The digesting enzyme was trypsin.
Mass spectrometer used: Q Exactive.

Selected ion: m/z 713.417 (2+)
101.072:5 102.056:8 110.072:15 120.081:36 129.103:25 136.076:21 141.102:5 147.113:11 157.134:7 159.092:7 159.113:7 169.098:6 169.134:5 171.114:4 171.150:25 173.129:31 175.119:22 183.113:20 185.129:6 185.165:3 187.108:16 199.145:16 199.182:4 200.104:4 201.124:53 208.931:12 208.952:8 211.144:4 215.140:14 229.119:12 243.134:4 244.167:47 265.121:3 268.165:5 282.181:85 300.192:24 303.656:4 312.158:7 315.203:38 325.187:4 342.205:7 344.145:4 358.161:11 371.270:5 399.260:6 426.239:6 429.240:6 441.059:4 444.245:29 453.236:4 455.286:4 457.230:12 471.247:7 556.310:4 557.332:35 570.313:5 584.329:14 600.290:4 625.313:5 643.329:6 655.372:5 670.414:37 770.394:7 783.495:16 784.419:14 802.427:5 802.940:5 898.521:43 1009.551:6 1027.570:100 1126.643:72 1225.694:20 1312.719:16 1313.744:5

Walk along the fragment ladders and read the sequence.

Taking the precursor at m/z 713.417 with its charge of 2+, we get a neutral mass of 1424.819 Da.

Start at 19.018 (water plus a proton) and follow the y series from the C-terminus:
y1 147.113: +128.095 = K
y2 244.167: +97.054 = P
y3 315.203: +71.036 = A
y4 444.245: +129.042 = E
y5 557.332: +113.087 = L/I
y6 670.414: +113.082 = L/I
y7 783.495: +113.081 = L/I
y8 898.521: +115.026 = D
y9 1027.570: +129.049 = E
y10 1126.643: +99.073 = V
y11 1225.694: +99.051 = V
y12 1312.719: +87.025 = S
End of the y ladder to MH+: 113.11 = L/I

b-ion ladder, read starting at the N-terminus, from a single proton (1.007):
b2 201.124: +200.117 = maybe L/I + S, or T + V; order not shown
b3 300.192: +99.068 = V
b4 399.260: +99.068 = V
b6 643.329: +244.069 = maybe D + E, or M(+15.99) + P; order not shown

Calculated mass 1424.813 Da; matched peptide LSVVEDIILEAPK. These steps cannot tell L from I.

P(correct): 99%
Explained peaks:
102.056 E immonium
129.103 y1-18
141.102 int AP-28
147.113 y1
159.113 int SV-28
169.098 int AP
171.150 int VV-28
173.129 a2
183.113 b2-18
187.108 int SV
199.145 int VV
201.124 b2
215.140 int LE-28
229.119 int VE
243.134 int LE
244.167 y2
282.181 b3-18
300.192 b3
315.203 y3
342.205 int DII
344.145 int VED
358.161 int EDI
399.260 b4
426.239 y4-18
444.245 y4
455.286 int DIIL
457.230 int VEDI
471.247 int EDII
557.332 y5
625.313 b6-18
643.329 b6
670.414 y6
783.495 y7
898.521 y8
1009.551 y9-18
1027.570 y9
1126.643 y10
1225.694 y11
1312.719 y12